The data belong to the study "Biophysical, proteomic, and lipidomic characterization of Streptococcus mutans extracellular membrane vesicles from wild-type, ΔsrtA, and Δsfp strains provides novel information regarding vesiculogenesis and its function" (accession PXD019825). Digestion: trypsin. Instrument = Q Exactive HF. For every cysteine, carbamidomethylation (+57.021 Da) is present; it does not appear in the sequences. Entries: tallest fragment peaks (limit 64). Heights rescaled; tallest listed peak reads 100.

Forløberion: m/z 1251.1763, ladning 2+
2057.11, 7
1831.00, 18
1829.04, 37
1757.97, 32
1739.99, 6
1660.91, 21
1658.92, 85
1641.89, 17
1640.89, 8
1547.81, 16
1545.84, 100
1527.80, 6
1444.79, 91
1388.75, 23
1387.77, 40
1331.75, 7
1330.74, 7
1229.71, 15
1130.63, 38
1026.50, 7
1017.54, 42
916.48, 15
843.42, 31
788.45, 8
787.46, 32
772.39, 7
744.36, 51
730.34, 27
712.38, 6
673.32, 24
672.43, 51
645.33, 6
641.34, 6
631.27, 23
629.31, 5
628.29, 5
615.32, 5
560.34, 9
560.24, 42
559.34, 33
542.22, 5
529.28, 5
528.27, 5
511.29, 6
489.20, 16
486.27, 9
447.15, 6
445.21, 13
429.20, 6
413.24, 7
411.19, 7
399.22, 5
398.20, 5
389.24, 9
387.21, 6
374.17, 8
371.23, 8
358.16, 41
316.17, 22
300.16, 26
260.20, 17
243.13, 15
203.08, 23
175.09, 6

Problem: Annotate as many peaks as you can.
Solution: 260.20 [y2 +LK] | 389.24 [y3 +E] | 559.34 [y5 +GL] | 672.43 [y6 +L] | 787.46 [y7 +D] | 916.48 [y8 +E] | 1017.54 [y9 +T] | 1130.63 [y10 +I] | 1229.71 [y11 +V] | 1330.74 [y12 +T] | 1387.77 [y13 +G] | 1444.79 [y14 +G] | 1545.84 [y15 +T] | 1658.92 [y16 +L] | 1757.97 [y17 +V] | 1829.04 [y18 +A] | 2057.11 [y20 +DI] | 203.08 [b2 +AM] | 316.17 [b3 +L] | 445.21 [b4 +E] | 560.24 [b5 +D] | 673.32 [b6 +I] | 744.36 [b7 +A] | 843.42 [b8 +V] | 371.23 [y3-H2O] | 1527.80 [y15-H2O] | 1640.89 [y16-H2O] | 1641.89 [y16-NH3] | 1739.99 [y17-H2O] | 542.22 [b5-H2O] | 175.09 [a2] | 645.33 [a6] | 243.13 [int(LE)] | 300.16 [int(DIA)] | 358.16 [int(LED)] | 374.17 [int(MLE)] | 399.22 [int(DIAV)] | 429.20 [int(EDIA)] | 489.20 [int(MLED)] | 1331.75 [y12 isotope]

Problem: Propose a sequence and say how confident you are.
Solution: AMLEDIAVLTGGTVITEDLGLELK - secure, 99%

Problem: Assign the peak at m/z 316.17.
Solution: For m/z 316.17, the assignment is b3: the first 3 residues (AML), charge 1+.